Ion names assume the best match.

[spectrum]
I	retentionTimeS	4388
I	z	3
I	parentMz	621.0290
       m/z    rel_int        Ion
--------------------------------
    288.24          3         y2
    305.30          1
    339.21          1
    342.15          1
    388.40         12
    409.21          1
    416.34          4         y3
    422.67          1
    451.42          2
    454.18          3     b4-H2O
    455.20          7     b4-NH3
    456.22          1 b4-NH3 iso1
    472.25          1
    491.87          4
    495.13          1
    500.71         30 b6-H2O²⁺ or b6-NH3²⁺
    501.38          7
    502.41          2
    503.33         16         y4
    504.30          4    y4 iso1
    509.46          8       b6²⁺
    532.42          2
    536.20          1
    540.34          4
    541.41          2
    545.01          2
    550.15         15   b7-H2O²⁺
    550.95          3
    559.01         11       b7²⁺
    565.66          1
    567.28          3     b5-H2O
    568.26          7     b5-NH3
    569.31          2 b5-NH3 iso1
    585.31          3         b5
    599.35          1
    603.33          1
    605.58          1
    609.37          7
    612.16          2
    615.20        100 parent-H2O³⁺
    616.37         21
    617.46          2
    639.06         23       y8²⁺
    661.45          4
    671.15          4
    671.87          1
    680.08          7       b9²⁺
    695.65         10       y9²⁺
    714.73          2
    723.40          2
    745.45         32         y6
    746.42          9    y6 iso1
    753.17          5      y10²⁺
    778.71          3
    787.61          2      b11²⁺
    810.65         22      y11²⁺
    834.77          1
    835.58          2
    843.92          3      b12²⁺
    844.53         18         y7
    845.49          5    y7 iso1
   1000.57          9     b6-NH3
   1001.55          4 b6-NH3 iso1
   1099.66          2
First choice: QLDDLK(+304.21)VELSQLR (confident, 99%)
Modified residues: a TMTpro tag on K6
Theoretical neutral mass: 1860.0641 Da
Error: +0.6 ppm
Explained intensity: 77%
Backbone bonds with an ion: 10 of 12
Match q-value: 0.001
Source protein: Large ribosomal subunit protein uL29 (RPL35, P42766)
Residues the ladder does not order: Q1-L2, E8-L9

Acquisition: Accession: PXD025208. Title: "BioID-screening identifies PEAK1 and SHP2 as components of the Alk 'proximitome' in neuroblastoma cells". organism=Homo sapiens. Sample conditions: strain: neuroblastoma cell line expressing inducible ALK-BirA*; material: cells; extract: streptavidin pull-down of biotinylated proteins. For digestion, trypsin was used. Spectra were recorded on Orbitrap Fusion Lumos using CID fragmentation. Fragments were measured at unit resolution, so match them within 0.5 m/z.